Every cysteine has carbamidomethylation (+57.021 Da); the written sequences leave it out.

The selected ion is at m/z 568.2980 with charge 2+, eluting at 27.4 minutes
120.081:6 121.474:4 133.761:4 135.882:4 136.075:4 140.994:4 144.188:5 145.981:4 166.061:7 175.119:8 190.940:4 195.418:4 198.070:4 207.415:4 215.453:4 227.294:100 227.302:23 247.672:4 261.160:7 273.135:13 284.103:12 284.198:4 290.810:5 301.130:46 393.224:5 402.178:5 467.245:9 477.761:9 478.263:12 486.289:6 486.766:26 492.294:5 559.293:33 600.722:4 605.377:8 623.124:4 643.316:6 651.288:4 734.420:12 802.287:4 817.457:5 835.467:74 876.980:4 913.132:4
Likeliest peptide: YHTEIVFAR (confidence 99%)
Modifications: none
Elemental formula: C53H78N14O14
Calculated mass: 1134.5822 Da
Precursor error: -0.7 ppm
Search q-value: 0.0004
Source protein: Sodium/potassium-transporting ATPase subunit alpha-1 (ATP1A1, P05023)
Residues: 684-692
Precursor neutral mass: 1134.581 Da
Residues the ladder does not order: F7-A8
Ion assignments: 120.081: F immonium, 136.075: Y immonium, 175.119: y1, 273.135: a2, 301.130: b2, 393.224: y3, 402.178: b3, 477.761: y8-H2O++, 486.766: y8++, 492.294: y4, 559.293: parent-H2O++, 605.377: y5, 734.420: y6, 817.457: y7-H2O, 835.467: y7

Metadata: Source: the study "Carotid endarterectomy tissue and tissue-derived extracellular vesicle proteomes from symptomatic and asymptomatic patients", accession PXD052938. Material from Homo sapiens was analysed. The protease used was trypsin. Fragment spectra were generated by HCD and measured on Orbitrap Exploris 480.